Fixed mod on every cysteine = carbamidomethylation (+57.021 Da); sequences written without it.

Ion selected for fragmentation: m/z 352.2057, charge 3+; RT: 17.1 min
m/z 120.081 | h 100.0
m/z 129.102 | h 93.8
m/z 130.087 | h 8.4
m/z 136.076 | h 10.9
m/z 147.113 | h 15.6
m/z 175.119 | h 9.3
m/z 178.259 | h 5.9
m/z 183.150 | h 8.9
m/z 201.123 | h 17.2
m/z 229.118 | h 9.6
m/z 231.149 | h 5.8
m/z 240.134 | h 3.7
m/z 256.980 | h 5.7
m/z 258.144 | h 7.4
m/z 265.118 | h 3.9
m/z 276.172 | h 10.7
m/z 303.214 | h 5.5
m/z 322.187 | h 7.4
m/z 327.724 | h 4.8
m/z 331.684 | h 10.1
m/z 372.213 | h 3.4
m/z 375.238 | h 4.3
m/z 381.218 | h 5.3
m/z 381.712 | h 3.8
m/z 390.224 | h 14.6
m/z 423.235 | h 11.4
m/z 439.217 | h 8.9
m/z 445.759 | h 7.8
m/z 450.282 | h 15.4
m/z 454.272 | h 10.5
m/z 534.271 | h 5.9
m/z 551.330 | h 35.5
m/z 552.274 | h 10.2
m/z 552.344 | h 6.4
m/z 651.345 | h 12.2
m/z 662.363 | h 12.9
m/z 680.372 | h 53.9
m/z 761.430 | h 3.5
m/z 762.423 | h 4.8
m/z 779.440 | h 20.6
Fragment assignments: F immonium = 120.081, y1-H2O = 129.102, y5 = 680.372, y4 = 551.330, y6 = 779.440, int VE-CO = 201.123, y1 = 147.113, y3 = 450.282, y6++ = 390.224, y5-H2O = 662.363, b2 = 276.172, y7++ = 454.272, y5-H2O++ = 331.684, int VE = 229.118, y1-NH3 = 130.087, y7-NH3++ = 445.759, int ETFR = 534.271, y2 = 303.214, y6-H2O++ = 381.218, b3 = 375.238, y6-NH3++ = 381.712, y6-H2O = 761.430
Rank 1: FKVETFRK - 0.99
Mods: none | Calculated mass: 1053.5971 Da | Mass error: -1.7 ppm | Share of listed intensity explained: 78% | Bond coverage: 7 of 7 | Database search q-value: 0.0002 | Taxon: Mus musculus | Measured neutral mass: 1053.595 Da | Order not fixed by the main ion series: none

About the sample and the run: Material from Mus musculus was analysed. 80S monosomes isolated; proteins extracted in urea buffer, trypsin digested, desalted on tC18 Sep-Pak; nanoLC (Easy-nLC 1200, PepMap C18 trap and 25 cm analytical column) coupled to Orbitrap Fusion Lumos. Experimental condition: material: testis; time: adult; extract: 80S ribosome (monosome) proteins. Digested with trypsin. Acquisition: HCD on Orbitrap Fusion Lumos.